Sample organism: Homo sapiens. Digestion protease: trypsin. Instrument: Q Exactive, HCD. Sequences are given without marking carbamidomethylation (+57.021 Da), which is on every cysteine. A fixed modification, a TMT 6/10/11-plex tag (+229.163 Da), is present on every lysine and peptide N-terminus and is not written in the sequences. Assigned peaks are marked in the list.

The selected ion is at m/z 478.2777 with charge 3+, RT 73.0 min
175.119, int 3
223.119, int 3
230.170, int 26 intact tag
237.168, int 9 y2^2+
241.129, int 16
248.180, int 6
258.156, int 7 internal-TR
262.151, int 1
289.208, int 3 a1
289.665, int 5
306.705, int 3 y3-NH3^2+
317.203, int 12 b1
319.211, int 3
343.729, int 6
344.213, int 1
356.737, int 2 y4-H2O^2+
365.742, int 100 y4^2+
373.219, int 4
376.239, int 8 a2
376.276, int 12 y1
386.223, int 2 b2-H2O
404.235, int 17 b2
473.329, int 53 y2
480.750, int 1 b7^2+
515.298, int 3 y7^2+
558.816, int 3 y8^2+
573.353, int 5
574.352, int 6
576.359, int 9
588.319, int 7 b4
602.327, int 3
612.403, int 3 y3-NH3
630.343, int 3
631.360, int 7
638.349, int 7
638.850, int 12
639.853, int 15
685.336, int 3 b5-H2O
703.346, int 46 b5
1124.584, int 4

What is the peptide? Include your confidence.
SSPSDTRPK
Reliability: high, 99%

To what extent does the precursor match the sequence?
Expected m/z 478.2769; deviation +1.8 ppm.

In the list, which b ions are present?
b1, b2, b4, b5 and b7.

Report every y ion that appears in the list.
y1, y2, y4, y7 and y8.

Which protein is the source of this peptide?
PHD finger protein 6 (PHF6, Q8IWS0), residues 203 to 211.